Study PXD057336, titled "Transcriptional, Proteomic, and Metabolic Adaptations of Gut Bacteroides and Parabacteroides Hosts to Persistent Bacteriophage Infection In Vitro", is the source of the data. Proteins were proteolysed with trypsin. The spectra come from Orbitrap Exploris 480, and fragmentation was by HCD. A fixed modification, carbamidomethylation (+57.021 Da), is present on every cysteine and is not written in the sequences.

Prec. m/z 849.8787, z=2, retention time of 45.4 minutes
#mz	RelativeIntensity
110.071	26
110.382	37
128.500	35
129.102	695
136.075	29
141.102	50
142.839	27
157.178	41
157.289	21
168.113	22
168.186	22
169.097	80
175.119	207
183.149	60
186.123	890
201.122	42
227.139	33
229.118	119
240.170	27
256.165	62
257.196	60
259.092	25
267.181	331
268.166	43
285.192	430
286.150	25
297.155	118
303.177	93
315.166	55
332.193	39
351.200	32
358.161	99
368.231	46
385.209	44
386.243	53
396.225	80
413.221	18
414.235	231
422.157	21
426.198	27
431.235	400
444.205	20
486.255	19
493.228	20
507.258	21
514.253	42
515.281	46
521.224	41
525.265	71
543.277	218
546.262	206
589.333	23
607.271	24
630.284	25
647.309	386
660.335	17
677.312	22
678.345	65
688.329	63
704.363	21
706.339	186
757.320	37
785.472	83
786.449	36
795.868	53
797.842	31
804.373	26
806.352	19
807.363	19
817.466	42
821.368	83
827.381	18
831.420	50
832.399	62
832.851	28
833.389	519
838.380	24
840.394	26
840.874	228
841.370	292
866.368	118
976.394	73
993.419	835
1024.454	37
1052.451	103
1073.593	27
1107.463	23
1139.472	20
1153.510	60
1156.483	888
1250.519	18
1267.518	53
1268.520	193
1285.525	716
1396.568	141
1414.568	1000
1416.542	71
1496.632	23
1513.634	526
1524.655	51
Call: GKVEEYCWTDQQR
Conf.: 0.99
Modifications: only the fixed ones | Molecular formula: C72H107N21O25S | Monoisotopic mass: 1697.7468 Da | Precursor mass error: -2.3 ppm | Matched intensity: 79% | Backbone bonds with an ion: 12 of 12 | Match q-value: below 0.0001 | From protein: DNA gyrase subunit B (gyrB, A0A139KTQ8) | Location: 557-569 | Species: Bacteroides intestinalis | Precursor neutral mass: 1697.743 Da | Residues the ladder does not order: none
Peaks accounted for: 175.12 is y1, 303.18 is y2, 431.24 is y3, 546.26 is y4, 647.31 is y5, 833.39 is y6, 993.42 is y7, 1156.48 is y8, 1285.53 is y9, 1414.57 is y10, 1513.63 is y11, 757.32 is y11++, 821.37 is y12++, 186.12 is b2, 285.19 is b3, 414.24 is b4, 543.28 is b5, 706.34 is b6, 866.37 is b7, 1052.45 is b8, 1268.52 is b10, 286.15 is y2-NH3, 630.28 is y5-NH3, 976.39 is y7-NH3, 1267.52 is y9-H2O, 168.11 is b2-H2O, 169.10 is b2-NH3, 267.18 is b3-H2O, 268.17 is b3-NH3, 396.23 is b4-H2O, 525.27 is b5-H2O, 688.33 is b6-H2O, 1250.52 is b10-H2O, 257.20 is a3, 515.28 is a5, 678.35 is a6, 838.38 is a7, 1024.45 is a8, 840.87 is precursor-H2O++, 841.37 is precursor-NH3++, 201.12 is int(VE-CO), 229.12 is int(VE), 259.09 is int(EE), 358.16 is int(VEE), 422.16 is int(EEY), 486.26 is int(KVEE), 521.22 is int(VEEY), 136.08 is immonium Y